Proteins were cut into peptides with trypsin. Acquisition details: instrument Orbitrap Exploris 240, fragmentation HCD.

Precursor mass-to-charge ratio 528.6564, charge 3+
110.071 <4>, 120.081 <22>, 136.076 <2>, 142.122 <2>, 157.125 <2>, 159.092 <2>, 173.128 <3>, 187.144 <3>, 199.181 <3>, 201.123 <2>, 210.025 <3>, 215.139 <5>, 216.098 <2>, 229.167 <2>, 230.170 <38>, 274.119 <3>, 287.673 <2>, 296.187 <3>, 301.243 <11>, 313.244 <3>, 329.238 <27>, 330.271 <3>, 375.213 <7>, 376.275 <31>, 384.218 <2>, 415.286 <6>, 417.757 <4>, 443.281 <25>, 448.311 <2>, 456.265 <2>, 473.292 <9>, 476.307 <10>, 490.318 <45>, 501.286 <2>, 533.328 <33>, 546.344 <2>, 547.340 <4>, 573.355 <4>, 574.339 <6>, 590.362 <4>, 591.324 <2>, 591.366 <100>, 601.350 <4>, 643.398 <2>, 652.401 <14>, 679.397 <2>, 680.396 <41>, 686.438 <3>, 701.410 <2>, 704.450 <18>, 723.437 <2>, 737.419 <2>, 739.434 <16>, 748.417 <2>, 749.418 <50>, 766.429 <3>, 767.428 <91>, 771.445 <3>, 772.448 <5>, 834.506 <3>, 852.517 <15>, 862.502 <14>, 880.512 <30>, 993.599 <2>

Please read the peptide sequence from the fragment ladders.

A neutral mass of 1582.947 Da follows from the precursor at m/z 528.6564 with charge 3+.

y ions, from the C-terminus, starting at water plus a proton (19.018):
y1 376.275: +357.257 = K(+229.16)
y2 490.318: +114.043 = N
y3 591.366: +101.048 = T
y4 704.450: +113.084 = L/I
From the final y ion to the whole peptide (MH+): 879.50 = an unread stretch

Reading from the N-terminal end, the b series starts at a proton (1.007):
b1 329.238: +328.231 = V with the terminal +229.16
b2 476.307: +147.069 = F
b3 533.328: +57.021 = G
b4 680.396: +147.068 = F
b5 767.428: +87.032 = S
b6 880.512: +113.084 = L/I
b7 993.599: +113.087 = L/I
Taking water and the last b ion from MH+ leaves 572.35 = an unread stretch

The assignment is [TMT6plex]-VFGFSLITNK[TMT6plex], and calculation gives its mass as 1582.949 Da. Caveat: nothing in these steps tells L from I.

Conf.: 99%
Marked peaks:
ion	m/z
y3	591.366
b5	767.428
b5-H2O	749.418
y2	490.318
b4	680.396
tag ion	230.170
b3	533.328
y1	376.275
b6	880.512
b1	329.238
immonium F	120.081
y4	704.450
a5	739.434
a6	852.517
a4	652.401
b6-H2O	862.502
a1	301.243
b2	476.307
y2-NH3	473.292
y3-NH3	574.339
int IT	215.139
y3-H2O	573.355
int IT-CO	187.144
y3++	296.187
y4-H2O	686.438
int SL-CO	173.128
int TN	216.098
y3-NH3++	287.673
int SL	201.123
b7	993.599
a2	448.311